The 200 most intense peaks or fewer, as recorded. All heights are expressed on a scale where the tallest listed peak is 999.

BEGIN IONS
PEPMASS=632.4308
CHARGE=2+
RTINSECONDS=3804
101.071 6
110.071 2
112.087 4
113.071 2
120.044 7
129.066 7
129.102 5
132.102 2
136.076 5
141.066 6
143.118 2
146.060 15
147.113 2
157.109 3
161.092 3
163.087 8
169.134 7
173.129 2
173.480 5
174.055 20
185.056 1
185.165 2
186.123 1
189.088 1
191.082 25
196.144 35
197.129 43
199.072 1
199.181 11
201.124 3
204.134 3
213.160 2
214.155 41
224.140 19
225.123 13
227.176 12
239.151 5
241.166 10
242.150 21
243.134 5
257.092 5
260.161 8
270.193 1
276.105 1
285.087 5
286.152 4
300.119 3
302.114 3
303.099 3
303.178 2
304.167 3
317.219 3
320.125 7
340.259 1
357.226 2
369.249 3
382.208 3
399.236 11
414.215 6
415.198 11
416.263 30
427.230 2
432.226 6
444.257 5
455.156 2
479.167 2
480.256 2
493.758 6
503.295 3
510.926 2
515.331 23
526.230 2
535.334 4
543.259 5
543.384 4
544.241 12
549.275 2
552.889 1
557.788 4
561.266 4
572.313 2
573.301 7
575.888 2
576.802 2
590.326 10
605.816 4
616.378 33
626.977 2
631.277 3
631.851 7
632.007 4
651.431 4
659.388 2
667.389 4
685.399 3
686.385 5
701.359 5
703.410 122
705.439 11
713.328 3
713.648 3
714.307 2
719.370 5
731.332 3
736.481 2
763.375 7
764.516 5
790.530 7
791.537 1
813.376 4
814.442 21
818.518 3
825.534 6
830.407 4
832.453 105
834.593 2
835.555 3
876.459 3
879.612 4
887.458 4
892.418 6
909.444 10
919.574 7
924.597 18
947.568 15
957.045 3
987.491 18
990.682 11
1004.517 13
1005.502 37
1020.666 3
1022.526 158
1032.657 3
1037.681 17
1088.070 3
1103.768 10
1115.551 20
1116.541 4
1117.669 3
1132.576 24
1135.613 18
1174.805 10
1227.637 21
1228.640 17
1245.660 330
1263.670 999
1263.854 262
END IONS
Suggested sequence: LLIVARPVKLAA
Certainty: 90%
PTMs: none | Monoisotopic mass: 1262.8438 Da | Bonds covered: 7 of 11 | Protein: Tomoregulin-2 (TMEFF2, Q9UIK5) | Location: 29-40 | Protein's organism: Homo sapiens | Neutral mass: 1262.847 Da | Residues the ladder does not order: A5-K9
Labelled peaks: 112.09: immonium R-NH3; 161.09: y2; 199.18: a2; 227.18: b2; 340.26: b3; 543.38: b10-H2O++; 575.89: y11++; 825.53: y8; 924.60: y9; 990.68: b9; 1020.67: y10-NH3; 1037.68: y10; 1103.77: b10; 1174.81: b11; 1263.85: prec

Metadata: The biological material was derived from Homo sapiens. Recorded for this sample: run type: fraction series; strain: SK-N-MC expressing HLA-A*02:01; material: cells; health: Ewing sarcoma; treatment: untreated; extract: HLA class I peptides (bb7.2 immunoprecipitation); fraction: 4. Enzyme: none (no digestion step). The mass spectrometer was Orbitrap Fusion.